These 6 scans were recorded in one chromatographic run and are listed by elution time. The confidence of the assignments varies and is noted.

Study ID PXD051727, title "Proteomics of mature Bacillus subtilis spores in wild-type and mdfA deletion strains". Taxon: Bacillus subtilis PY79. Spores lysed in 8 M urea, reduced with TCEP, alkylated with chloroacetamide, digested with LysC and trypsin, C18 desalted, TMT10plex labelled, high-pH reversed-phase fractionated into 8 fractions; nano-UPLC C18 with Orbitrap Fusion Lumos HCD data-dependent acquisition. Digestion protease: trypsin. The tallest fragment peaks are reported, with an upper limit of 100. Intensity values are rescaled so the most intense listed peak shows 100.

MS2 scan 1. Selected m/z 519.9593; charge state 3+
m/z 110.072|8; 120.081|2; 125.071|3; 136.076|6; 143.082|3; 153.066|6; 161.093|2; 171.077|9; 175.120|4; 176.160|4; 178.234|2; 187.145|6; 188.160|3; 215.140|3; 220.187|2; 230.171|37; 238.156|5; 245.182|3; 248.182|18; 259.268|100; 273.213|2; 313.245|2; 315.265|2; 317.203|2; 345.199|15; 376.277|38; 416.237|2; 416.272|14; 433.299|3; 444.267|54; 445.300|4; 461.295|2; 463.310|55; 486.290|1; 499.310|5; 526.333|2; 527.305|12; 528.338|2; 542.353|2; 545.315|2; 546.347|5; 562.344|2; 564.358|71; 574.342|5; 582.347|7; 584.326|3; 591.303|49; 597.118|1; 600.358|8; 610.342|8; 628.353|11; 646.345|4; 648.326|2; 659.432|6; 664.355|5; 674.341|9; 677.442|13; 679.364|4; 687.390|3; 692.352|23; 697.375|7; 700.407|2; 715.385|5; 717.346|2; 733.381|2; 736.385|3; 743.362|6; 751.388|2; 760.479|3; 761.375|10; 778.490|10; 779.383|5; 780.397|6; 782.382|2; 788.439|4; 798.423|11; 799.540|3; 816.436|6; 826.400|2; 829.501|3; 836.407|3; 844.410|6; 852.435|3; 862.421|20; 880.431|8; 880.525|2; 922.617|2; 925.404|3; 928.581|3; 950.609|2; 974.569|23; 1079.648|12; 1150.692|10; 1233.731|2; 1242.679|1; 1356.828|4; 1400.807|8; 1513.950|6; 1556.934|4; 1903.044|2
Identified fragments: y(1) +K(tmt) at 376.277, y(2) +S at 463.310, y(3) +T at 564.358, y(4) +L at 677.442, y(5) +T at 778.490, b(1) +(tmt)-D at 345.199, b(2) +V at 444.267, b(3) +M(ox) at 591.303, b(4) +T at 692.352, b(5) +S at 779.383, b(6) +T at 880.431, y(2)-H2O at 445.300, y(3)-H2O at 546.347, y(4)-H2O at 659.432, y(5)-H2O at 760.479, b(3)-CH4SO at 527.305, b(4)-CH4SO at 628.353, b(4)-H2O at 674.341, b(5)-CH4SO at 715.385, b(5)-H2O at 761.375, b(6)-CH4SO at 816.436, b(6)-H2O at 862.421, a(1) at 317.203, a(2) at 416.272, a(4) at 664.355, a(5) at 751.388, a(6) at 852.435, int TL-CO at 187.145, int TL at 215.140, whole tag at 230.171
Best hit: (tmt)-DVM(ox)TSTLTSK(tmt) with an M+1 precursor, probability 0.99

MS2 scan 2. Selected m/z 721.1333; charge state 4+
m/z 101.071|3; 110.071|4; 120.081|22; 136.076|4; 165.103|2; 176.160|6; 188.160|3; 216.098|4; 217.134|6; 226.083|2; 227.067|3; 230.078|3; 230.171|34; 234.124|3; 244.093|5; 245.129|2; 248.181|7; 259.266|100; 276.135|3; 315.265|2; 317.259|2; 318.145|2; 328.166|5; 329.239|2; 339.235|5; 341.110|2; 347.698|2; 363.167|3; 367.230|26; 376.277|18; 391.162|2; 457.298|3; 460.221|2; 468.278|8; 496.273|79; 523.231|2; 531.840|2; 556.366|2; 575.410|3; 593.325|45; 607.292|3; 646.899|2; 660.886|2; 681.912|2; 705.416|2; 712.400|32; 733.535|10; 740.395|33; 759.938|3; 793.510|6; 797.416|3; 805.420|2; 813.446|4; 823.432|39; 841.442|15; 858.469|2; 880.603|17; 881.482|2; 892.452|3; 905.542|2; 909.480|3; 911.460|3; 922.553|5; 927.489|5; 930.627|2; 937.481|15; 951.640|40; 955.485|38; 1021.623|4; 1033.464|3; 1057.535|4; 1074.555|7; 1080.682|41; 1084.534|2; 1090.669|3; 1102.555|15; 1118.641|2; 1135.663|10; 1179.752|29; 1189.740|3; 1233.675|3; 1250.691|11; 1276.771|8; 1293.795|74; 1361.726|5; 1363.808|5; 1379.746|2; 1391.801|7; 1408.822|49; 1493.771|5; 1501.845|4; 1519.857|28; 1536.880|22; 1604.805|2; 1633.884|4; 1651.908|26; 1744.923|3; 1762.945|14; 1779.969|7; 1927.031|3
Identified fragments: y(1) +K(tmt) at 376.277, y(2) +K(tmt) at 733.535, y(3) +F at 880.603, y(4) +A at 951.640, y(5) +E at 1080.682, y(6) +V at 1179.752, y(7) +N at 1293.795, y(8) +N(deam) at 1408.822, y(9) +Q at 1536.880, y(10) +D at 1651.908, y(11) +Q at 1779.969, y(12) +F at 1927.031, b(1) +(tmt)-H at 367.230, b(2) +E at 496.273, b(3) +P at 593.325, b(4) +F at 740.395, b(5) +T at 841.442, b(6) +N at 955.485, b(7) +F at 1102.555, y(5)-H2O 2+ at 531.840, y(7)-NH3 at 1276.771, y(8)-NH3 at 1391.801, y(9)-NH3 at 1519.857, y(9)-H2O 2+ at 759.938, y(10)-H2O at 1633.884, y(11)-NH3 at 1762.945, y(11)-H2O 2+ at 881.482, b(5)-H2O at 823.432, b(6)-H2O at 937.481, b(7)-H2O at 1084.534, b(8)-NH3 2+ at 607.292, a(1) at 339.235, a(2) at 468.278, a(4) at 712.400, a(5) at 813.446, a(6) at 927.489, a(7) at 1074.555, int TN at 216.098, int PF-CO at 217.134, int N(deam)N at 230.078, int QD at 244.093, int PF at 245.129, int FQ at 276.135, int FTN at 363.167, int FQD at 391.162, int PFTN at 460.221, int EAFK(tmt) at 705.416, Imm-Q at 101.071, Imm-H at 110.071, Imm-F at 120.081, whole tag at 230.171
Best hit: (tmt)-HEPFTNFQDQN(deam)NVEAFK(tmt)K(tmt), probability 0.75; alternatively (tmt)-HEPFTNFQDQNN(deam)VEAFK(tmt)K(tmt), probability 0.25

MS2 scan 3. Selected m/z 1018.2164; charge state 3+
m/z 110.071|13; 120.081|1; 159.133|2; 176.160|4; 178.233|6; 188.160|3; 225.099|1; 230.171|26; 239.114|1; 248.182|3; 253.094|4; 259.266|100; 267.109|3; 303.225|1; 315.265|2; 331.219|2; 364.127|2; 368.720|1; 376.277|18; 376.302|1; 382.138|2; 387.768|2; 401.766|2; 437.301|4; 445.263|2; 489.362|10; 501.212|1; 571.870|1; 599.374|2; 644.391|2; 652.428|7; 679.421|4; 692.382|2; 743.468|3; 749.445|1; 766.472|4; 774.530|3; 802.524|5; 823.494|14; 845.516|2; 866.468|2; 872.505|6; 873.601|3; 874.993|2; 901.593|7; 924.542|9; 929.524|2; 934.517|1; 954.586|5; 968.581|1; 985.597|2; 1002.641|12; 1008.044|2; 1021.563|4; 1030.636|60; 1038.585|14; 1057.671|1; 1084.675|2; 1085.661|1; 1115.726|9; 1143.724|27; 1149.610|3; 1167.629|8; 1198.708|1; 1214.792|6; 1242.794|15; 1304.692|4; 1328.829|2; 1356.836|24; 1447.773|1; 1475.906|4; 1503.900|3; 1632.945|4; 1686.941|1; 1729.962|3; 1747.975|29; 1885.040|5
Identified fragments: y(1) +K(tmt) at 376.277, y(2) +L at 489.362, y(3) +Y at 652.428, y(4) +N at 766.472, y(5) +G at 823.494, y(6) +T at 924.542, y(7) +N at 1038.585, y(8) +E at 1167.629, y(9) +H at 1304.692, b(1) +(tmt)-T at 331.219, b(2) +N at 445.263, b(3) +K(tmt) at 802.524, b(3) 2+ at 401.766, b(4) +V at 901.593, b(5) +E at 1030.636, b(6) +I at 1143.724, b(7) +V at 1242.794, b(8) +N at 1356.836, b(9) +F at 1503.900, b(10) +E at 1632.945, b(11) +D at 1747.975, b(12) +H at 1885.040, y(4)-NH3 at 749.445, y(7)-NH3 at 1021.563, y(8)-H2O at 1149.610, b(11)-H2O at 1729.962, a(1) at 303.225, a(3) at 774.530, a(4) at 873.601, a(5) at 1002.641, a(6) at 1115.726, a(7) at 1214.792, a(9) at 1475.906, int DH-CO at 225.099, int HE-CO at 239.114, int DH at 253.094, int HE at 267.109, int EDH-H2O at 364.127, int EDH at 382.138, Imm-H at 110.071, Imm-F at 120.081, whole tag at 230.171
Best hit: (tmt)-TNK(tmt)VEIVNFEDHENTGNYLK(tmt) with an M+1 precursor, probability 0.99

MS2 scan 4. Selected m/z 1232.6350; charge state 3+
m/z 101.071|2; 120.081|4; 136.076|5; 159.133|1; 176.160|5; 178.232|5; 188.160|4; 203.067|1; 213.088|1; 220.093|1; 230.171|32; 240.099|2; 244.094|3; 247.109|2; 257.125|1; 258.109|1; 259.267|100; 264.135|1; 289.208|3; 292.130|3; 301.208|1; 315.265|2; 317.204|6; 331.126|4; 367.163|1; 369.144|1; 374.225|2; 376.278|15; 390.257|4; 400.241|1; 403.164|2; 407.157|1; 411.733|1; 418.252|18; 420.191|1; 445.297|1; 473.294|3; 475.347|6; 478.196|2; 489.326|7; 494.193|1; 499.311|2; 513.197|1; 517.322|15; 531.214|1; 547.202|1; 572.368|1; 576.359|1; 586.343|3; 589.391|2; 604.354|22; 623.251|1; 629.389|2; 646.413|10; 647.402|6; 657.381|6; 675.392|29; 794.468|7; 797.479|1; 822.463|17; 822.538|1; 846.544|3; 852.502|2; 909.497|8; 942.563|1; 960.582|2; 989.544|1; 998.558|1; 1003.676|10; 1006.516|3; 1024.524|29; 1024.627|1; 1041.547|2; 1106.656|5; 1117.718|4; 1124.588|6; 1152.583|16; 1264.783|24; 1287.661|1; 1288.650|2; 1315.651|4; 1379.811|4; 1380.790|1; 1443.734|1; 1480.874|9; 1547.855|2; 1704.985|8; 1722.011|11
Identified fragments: y(1) +K(tmt) at 376.278, y(2) +V at 475.347, y(3) +N at 589.391, y(4) +G at 646.413, y(5) +K(tmt) at 1003.676, y(6) +N at 1117.718, y(7) +F at 1264.783, y(8) +D at 1379.811, y(9) +T at 1480.874, y(10) 2+ +L at 797.479, y(11) +Q at 1722.011, b(1) +(tmt)-S at 317.204, b(2) +T at 418.252, b(3) +V at 517.322, b(4) +S at 604.354, b(5) +A at 675.392, b(6) +F at 822.463, b(7) +S at 909.497, b(8) +D at 1024.524, b(9) +Q at 1152.583, b(10) +Y at 1315.651, y(3)-NH3 at 572.368, y(4)-NH3 at 629.389, y(11)-NH3 at 1704.985, y(11)-H2O 2+ at 852.502, y(14)-NH3 2+ at 989.544, b(2)-H2O at 400.241, b(3)-H2O at 499.311, b(4)-H2O at 586.343, b(5)-H2O at 657.381, b(8)-H2O at 1006.516, a(1) at 289.208, a(2) at 390.257, a(3) at 489.326, a(4) at 576.359, a(5) at 647.402, a(6) at 794.468, a(9) at 1124.588, int SD at 203.067, int QE-H2O at 240.099, int DQ at 244.094, int QQ at 257.125, int QE at 258.109, int QY-CO at 264.135, int QY at 292.130, int SDQ at 331.126, int DQY at 407.157, int QYQ at 420.191, int FSDQ at 478.196, int SDQY at 494.193, Imm-Q at 101.071, Imm-F at 120.081, Imm-Y at 136.076, whole tag at 230.171
Best hit: (tmt)-STVSAFSDQYQQETGDQLTDFNK(tmt)GNVK(tmt) with an M+1 precursor, probability 0.98

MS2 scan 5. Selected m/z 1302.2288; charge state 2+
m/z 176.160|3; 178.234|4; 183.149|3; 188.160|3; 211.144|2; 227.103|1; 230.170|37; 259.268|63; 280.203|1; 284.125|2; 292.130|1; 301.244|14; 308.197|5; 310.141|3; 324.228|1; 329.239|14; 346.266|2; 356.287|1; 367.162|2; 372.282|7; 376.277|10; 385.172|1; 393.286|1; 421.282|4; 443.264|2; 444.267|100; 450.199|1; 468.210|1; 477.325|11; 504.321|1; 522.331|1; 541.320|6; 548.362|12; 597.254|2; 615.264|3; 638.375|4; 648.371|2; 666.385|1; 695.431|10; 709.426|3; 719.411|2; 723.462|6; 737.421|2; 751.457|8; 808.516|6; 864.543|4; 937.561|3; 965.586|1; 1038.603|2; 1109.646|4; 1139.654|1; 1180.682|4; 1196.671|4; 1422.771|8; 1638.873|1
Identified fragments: y(1) +K(tmt) at 376.277, y(2) +T at 477.325, y(3) +A at 548.362, y(4) +F at 695.431, y(5) +L at 808.516, y(6) +E at 937.561, y(7) +T at 1038.603, y(8) +T at 1139.654, y(9) +G at 1196.671, y(11) +PE at 1422.771, b(1) +(tmt)-V at 329.239, b(2) +D at 444.267, b(3) +P at 541.320, b(4) +P at 638.375, b(5) +I at 751.457, b(6) +L at 864.543, b(7) +T at 965.586, b(9) +GS at 1109.646, b(10) +A at 1180.682, a(1) at 301.244, a(5) at 723.462, int PI-CO at 183.149, int PI at 211.144, int PE at 227.103, int PEG at 284.125, int PPI at 308.197, int DPP at 310.141, int PIL at 324.228, int SAPE at 385.172, int PPIL at 421.282, int PPILT at 522.331, int PEGTTE at 615.264, whole tag at 230.170
Best hit: (tmt)-VDPPILTGSAPEGTTELFATK(tmt) with an M+1 precursor, probability 0.99

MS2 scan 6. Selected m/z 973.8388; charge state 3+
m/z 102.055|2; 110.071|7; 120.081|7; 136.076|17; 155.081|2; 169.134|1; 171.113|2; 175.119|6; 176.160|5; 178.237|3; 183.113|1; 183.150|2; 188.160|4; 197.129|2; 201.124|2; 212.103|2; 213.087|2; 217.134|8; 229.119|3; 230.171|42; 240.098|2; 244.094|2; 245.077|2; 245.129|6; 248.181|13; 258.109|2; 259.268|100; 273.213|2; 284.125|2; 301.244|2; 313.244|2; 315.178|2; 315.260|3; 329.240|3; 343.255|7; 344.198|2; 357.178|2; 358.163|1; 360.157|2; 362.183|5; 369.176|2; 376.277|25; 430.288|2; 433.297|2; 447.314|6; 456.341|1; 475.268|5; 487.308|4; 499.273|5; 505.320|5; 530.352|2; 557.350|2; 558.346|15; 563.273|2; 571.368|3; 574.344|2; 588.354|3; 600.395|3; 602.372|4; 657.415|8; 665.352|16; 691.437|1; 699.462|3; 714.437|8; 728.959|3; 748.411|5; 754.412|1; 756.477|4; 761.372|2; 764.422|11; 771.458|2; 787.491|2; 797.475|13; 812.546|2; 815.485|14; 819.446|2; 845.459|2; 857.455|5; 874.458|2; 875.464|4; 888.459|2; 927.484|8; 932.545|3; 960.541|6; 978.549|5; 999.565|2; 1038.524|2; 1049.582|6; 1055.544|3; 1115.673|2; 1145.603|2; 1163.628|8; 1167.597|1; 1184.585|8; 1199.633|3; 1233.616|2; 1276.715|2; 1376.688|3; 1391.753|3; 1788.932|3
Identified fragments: y(1) +K(tmt) at 376.277, y(2) +E at 505.320, y(3) +C(cam) at 665.352, y(4) +V at 764.422, y(5) +Y at 927.484, y(6) +Q at 1055.544, y(7) +E at 1184.585, b(1) +(tmt)-I at 343.255, b(2) +S at 430.288, b(3) +G at 487.308, b(4) +A at 558.346, b(5) +V at 657.415, b(6) +G at 714.437, b(7) +T at 815.485, b(8) +Y at 978.549, b(9) +A at 1049.582, b(10) +N at 1163.628, b(11) +I at 1276.715, b(12) +D at 1391.753, y(6)-NH3 at 1038.524, b(7)-H2O at 797.475, b(8)-H2O at 960.541, a(1) at 315.260, a(4) at 530.352, a(7) at 787.491, int PFV at 344.198, int VEQ at 357.178, int DPF at 360.157, Imm-E at 102.055, Imm-F at 120.081, Imm-Y at 136.076, whole tag at 230.171
Best hit: (tmt)-ISGAVGTYANIDPFVEQYVC(cam)EK(tmt) with an M+1 precursor, probability 0.99